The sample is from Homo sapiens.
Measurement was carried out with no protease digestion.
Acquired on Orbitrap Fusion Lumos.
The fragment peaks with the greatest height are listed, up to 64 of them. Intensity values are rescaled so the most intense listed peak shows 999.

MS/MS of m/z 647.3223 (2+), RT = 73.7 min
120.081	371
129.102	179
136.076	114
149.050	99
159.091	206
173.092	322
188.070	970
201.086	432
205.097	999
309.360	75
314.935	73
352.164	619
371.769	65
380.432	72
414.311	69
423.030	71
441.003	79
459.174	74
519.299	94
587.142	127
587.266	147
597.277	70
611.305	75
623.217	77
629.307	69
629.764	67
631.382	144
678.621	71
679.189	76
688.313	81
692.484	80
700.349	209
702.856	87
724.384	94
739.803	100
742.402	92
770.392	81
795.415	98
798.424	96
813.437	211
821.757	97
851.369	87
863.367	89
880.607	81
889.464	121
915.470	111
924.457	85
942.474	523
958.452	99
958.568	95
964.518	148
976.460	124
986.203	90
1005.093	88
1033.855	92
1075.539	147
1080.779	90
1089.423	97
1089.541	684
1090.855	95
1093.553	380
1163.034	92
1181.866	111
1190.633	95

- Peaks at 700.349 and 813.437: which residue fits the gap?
  Spacing 113.088 -> leucine or isoleucine (L/I), residue mass 113.084.

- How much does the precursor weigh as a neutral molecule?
  1292.630 Da; that is (m/z − 1.00728) times 2.

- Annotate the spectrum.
  205.097: y1
1089.541: b9
352.164: y2
942.474: b8
201.086: b2
1093.553: y8
120.081: Imm-F
173.092: a2
813.437: b7
700.349: b6
159.091: Imm-W
964.518: y7
587.266: b5
1075.539: y8-H2O
795.415: b7-H2O
924.457: b8-H2O
459.174: b4

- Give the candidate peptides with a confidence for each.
  AEEEKILEFW
Confidence: firm, 99%